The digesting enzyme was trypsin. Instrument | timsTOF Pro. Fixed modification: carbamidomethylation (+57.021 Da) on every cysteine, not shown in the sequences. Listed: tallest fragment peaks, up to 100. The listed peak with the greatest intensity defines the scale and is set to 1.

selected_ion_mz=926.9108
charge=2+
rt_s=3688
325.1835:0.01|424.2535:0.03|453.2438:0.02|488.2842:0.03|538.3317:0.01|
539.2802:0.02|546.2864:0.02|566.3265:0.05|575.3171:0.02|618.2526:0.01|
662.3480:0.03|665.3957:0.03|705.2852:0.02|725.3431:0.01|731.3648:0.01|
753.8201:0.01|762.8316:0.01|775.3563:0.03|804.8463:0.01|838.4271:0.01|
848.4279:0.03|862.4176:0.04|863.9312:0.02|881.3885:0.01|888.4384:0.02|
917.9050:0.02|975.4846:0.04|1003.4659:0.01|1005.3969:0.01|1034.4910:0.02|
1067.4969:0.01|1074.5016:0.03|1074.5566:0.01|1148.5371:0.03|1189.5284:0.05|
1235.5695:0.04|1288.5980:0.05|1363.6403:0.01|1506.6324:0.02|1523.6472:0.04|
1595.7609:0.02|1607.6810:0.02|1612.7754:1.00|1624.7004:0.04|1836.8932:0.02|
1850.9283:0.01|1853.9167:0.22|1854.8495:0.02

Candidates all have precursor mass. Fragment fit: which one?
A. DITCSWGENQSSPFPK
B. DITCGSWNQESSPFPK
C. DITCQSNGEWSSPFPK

Which one? C, DITCQSNGEWSSPFPK. Matches among the b and y ions: 6 for A, 6 for B and 12 for C.

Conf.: 0.99
Ion assignments:
y4	488.2842
y5	575.3171
b5	618.2526
y6	662.3480
b6	705.2852
y13-NH3 2+	753.8201
y7	848.4279
parent-H2O 2+	917.9050
b9	1005.3969
y9	1034.4910
y10	1148.5371
y11	1235.5695
y13-NH3	1506.6324
y13	1523.6472
y14-NH3	1607.6810
y14	1624.7004